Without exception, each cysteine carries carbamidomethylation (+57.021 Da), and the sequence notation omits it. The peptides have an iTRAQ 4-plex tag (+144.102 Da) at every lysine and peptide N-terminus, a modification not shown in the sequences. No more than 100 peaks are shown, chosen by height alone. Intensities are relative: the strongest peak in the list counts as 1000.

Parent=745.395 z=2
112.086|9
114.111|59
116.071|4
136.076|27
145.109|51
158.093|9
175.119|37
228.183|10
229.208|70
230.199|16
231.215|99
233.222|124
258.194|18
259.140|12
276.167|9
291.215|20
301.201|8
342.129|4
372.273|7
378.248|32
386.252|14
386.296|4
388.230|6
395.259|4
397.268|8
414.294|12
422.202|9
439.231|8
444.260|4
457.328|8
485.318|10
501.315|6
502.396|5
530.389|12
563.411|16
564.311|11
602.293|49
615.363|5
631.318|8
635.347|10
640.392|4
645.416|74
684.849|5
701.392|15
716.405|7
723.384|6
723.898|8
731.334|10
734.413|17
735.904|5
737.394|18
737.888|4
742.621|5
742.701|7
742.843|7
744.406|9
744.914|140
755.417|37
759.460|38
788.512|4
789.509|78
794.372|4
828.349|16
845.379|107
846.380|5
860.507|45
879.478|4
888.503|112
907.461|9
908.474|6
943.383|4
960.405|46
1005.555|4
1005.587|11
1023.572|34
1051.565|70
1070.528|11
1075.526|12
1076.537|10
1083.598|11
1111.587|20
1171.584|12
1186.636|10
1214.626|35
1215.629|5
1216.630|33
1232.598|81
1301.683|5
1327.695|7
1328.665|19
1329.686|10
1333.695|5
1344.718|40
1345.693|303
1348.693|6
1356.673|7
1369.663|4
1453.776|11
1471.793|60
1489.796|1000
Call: LKDNEYYTR
ID confidence: 99%
Modifications: only the fixed ones
Explained intensity: 58%
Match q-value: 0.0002
Precursor neutral mass: 1488.775 Da
Order not fixed by the main ion series: none
Annotated peaks: immonium R-NH3 = 112.086, tag reporter = 114.111, immonium Y = 136.076, intact tag = 145.109, y1-NH3 = 158.093, y1 = 175.119, a1 = 230.199, b1 = 258.194, y2-NH3 = 259.140, y2 = 276.167, y3-NH3 = 422.202, y3 = 439.231, a2 = 502.396, b2 = 530.389, y4 = 602.293, int KDNE = 631.318, b3 = 645.416, y5 = 731.334, b4 = 759.460, y6-NH3 = 828.349, y6 = 845.379, y6 isotope = 846.380, a5 = 860.507, b5 = 888.503, y7-NH3 = 943.383, y7 = 960.405, a6 = 1023.572, b6 = 1051.565, a7 = 1186.636, b7 = 1214.626, b7 isotope = 1215.629, y8 = 1232.598, precursor = 1489.796
Probable second peptide in the scan: LRPEDVAGESK/2 at m/z 744.92, with y1 = 291.215, y2 = 378.248, b2 = 414.294, y4 = 564.311, y5 = 635.347, b4 = 640.392, y6 = 734.413, b5 = 755.417, b9 = 1111.587

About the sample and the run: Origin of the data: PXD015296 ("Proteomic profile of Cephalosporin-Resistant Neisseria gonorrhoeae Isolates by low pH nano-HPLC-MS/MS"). Sample: Neisseria gonorrhoeae. Cells grown 20 h on GC agar, lysed in urea/SDS with sonication, reduced, alkylated, acetone-precipitated, trypsin-digested, iTRAQ 4plex labelled and pooled; high-pH RP fractionation into 12 fractions; nano-LC C18 on Q Exactive. Sample details: material: cells; medium: GC agar; time: 20 h growth; extract: whole-cell lysate, tryptic peptides; itraq channels: reference strain ATCC 49226 (114) and three cephalosporin-resistant clinical isolates (115, 116, 117). Proteolysis: trypsin. The measurements were made on Q Exactive.